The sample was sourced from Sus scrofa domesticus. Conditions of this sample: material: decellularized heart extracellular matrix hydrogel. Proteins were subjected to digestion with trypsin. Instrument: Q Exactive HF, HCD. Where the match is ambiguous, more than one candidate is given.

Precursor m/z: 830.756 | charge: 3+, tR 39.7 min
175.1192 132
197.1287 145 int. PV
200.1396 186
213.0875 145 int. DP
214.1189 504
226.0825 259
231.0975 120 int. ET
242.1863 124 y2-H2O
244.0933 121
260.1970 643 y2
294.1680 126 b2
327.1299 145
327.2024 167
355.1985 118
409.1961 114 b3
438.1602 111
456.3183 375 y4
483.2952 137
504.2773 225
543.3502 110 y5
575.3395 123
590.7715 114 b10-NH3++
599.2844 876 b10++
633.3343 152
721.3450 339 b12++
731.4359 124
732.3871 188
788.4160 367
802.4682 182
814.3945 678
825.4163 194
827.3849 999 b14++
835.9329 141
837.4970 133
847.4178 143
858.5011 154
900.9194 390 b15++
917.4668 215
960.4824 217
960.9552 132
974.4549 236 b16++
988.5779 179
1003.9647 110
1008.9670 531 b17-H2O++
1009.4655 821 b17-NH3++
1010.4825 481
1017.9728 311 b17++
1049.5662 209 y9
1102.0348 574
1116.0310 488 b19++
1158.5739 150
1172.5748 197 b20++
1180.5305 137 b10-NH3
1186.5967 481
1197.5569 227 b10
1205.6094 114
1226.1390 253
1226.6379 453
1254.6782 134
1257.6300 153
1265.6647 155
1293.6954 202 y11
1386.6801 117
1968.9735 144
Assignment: HRDETSLSRDPFPDFFSPVLK (confident)
Modified residues: none
Calculated mass: 2489.2339 Da
Explained intensity: 48%
Cleavages seen: 10 of 20
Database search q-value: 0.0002
Order not fixed by the main ion series: H1-R2, E4-D10, P11-F12, P13-D14, P18-V19